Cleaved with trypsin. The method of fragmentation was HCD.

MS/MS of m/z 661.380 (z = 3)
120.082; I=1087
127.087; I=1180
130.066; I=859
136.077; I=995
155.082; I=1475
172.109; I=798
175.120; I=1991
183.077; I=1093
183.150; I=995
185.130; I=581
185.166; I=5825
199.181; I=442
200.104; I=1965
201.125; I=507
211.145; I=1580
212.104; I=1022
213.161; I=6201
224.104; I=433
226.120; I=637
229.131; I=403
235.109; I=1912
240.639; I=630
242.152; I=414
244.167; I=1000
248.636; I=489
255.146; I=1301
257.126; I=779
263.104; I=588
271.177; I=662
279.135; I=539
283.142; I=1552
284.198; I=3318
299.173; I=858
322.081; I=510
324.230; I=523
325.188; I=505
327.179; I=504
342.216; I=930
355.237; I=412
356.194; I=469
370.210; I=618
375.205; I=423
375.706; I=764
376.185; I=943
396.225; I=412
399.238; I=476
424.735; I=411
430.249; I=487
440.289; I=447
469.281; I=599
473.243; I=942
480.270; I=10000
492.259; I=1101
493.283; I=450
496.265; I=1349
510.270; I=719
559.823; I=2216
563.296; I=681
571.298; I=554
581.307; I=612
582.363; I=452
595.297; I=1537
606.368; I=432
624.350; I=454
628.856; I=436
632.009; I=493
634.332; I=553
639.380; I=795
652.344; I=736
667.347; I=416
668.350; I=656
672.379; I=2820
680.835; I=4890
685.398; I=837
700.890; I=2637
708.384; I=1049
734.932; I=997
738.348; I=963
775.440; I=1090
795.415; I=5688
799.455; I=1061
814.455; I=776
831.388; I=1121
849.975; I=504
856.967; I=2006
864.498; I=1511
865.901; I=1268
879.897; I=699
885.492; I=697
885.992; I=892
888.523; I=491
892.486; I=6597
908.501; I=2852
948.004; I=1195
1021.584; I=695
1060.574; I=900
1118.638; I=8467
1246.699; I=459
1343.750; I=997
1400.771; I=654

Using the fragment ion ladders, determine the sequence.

A neutral mass of 1981.118 Da follows from the precursor at m/z 661.380 with charge 3+.

Starting from water plus a proton (19.018), the y series reads from the C-terminus:
y1 175.120: +156.102 = R
y(n) 480.270: +305.150 = an unassigned stretch
y(n) 595.297: +115.027 = D
y(n) 708.384: +113.087 = L/I
y(n) 795.415: +87.031 = S
y(n) 908.501: +113.086 = L/I
y(n) 1021.584: +113.083 = L/I
y(n) 1118.638: +97.054 = P
y(n) 1246.699: +128.061 = perhaps Q, or A + G (order unknown)
y(n) 1343.750: +97.051 = P
y(n) 1400.771: +57.021 = G
Spacing between the final y ion and MH+: 581.35 = an unassigned stretch

b ladder, starting at 1.007 for a proton, read from the N-terminus:
b2 213.161: +212.154 = perhaps L/I + V (order unknown)
b3 284.198: +71.037 = A
b4 355.237: +71.039 = A
b(n) 469.281: +114.044 = tentatively N, or G + G
b(n) 582.363: +113.082 = L/I
b(n) 639.380: +57.017 = G
b(n) 864.498: +225.118 = perhaps P + Q (order unknown)

Reading, N- to C-terminus: (212.154 Da)AA(114.044 Da)LGP(128.061 Da)PLLSLD(305.150 Da)R (unresolved stretches are given as masses). L stands for leucine or isoleucine, which have the same mass.

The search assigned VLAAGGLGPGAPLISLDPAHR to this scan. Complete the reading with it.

VL accounts for the 212.154 gap (calc. 212.152).
GG accounts for the 114.044 gap (calc. 114.043).
GA accounts for the 128.061 gap (calc. 128.059).
PAH accounts for the 305.150 gap (calc. 305.149).
Total: 1981.111 Da calculated, 1981.118 Da from the precursor.

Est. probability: 0.99
Assigned peaks:
| m/z | ion |
|---|---|
| 127.087 | internal-GP-CO |
| 155.082 | internal-GP |
| 175.120 | y1+ |
| 183.150 | internal-PL-CO |
| 185.130 | internal-LA |
| 185.166 | a2+ |
| 200.104 | internal-AAG |
| 201.125 | internal-IS |
| 211.145 | internal-PL |
| 212.104 | internal-GPG |
| 213.161 | b2+ |
| 226.120 | internal-PGA |
| 240.639 | y4++ |
| 257.126 | internal-AAGG |
| 283.142 | internal-GPGA |
| 284.198 | b3+ |
| 299.173 | internal-AGGL |
| 324.230 | internal-PLI |
| 325.188 | internal-GLGP |
| 355.237 | b4+ |
| 469.281 | b6+ |
| 480.270 | y4+ |
| 559.823 | y10++ |
| 582.363 | b7+ |
| 595.297 | y5+ |
| 639.380 | b8+ |
| 672.379 | y13++ |
| 700.890 | y14++ |
| 708.384 | y6+ |
| 795.415 | y7+ |
| 814.455 | y17++ |
| 849.975 | y18++ |
| 864.498 | b11+ |
| 885.492 | y19++ |
| 885.992 | y19++ 13C |
| 908.501 | y8+ |
| 1021.584 | y9+ |
| 1118.638 | y10+ |
| 1246.699 | y12+ |
| 1343.750 | y13+ |
| 1400.771 | y14+ |